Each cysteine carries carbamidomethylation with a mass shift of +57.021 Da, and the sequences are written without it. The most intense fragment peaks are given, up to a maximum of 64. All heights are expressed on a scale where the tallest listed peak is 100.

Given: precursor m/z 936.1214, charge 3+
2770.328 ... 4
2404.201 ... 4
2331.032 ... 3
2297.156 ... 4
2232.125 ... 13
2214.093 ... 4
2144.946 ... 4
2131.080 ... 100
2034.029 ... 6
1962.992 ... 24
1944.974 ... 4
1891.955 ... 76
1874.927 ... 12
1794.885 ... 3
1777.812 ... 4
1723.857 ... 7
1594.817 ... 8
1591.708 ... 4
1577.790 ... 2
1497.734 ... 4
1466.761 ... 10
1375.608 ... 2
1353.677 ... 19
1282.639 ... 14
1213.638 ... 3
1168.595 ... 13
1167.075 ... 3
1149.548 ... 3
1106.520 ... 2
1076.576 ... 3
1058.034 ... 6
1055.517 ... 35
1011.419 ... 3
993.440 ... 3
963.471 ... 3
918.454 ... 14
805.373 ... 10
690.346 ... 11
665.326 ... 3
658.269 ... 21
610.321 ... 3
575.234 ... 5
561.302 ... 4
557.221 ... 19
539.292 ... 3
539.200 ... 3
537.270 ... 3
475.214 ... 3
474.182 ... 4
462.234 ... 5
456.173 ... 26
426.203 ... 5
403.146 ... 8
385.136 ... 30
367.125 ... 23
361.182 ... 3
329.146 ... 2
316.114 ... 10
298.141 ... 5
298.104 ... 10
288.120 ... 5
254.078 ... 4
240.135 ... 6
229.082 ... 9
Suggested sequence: (ac)-ADSSATTPAAPAEQLANLHLDEVTGER
Certainty: high
Modified residues: acetylation on the N-terminus | Calculated monoisotopic mass: 2805.3417 Da | Precursor mass error: +0.2 ppm | Explained intensity: 85% | Bond coverage: 23 of 26 | Source protein: lysine--tRNA ligase (SMACR_01083, A0A8S8ZWU0) | Species: Sordaria macrospora | Measured neutral mass: 2805.342 Da
Labelled peaks:
229.082  b2
240.135  int(PAA)
288.120  a3
298.104  b3-H2O
298.141  int(PAE)
316.114  b3
329.146  int(AEQ)
361.182  y3
385.136  b4-H2O
403.146  b4
456.173  b5-H2O
462.234  y4
474.182  b5
537.270  int(PAAPAE)
557.221  b6-H2O
561.302  y5
575.234  b6
610.321  int(PAEQLA)
658.269  b7-H2O
690.346  y6
805.373  y7
918.454  y8
1055.517  y9
1168.595  y10
1282.639  y11
1353.677  y12
1466.761  y13
1577.790  y14-NH3
1594.817  y14
1723.857  y15
1794.885  y16
1874.927  y17-NH3
1891.955  y17
1944.974  y18-H2O
1962.992  y18
2034.029  y19
2131.080  y20
2214.093  y21-H2O
2232.125  y21
2404.201  y23

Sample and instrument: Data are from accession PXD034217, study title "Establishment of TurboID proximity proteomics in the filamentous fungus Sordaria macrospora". The biological source of the sample is Sordaria macrospora. Sample conditions: material: mycelium; medium: Sordaria Westergaard's medium with 50 nM biotin and 40 mg/L arginine; time: 4 days growth; treatment: biotin boost 10 µM, 30 min; extract: biotin affinity purification (Strep-Tactin). Protease: trypsin. Instrument | Q Exactive HF. The peak lists were processed by MaxQuant, which moves fragments of known charge to their 1+ m/z.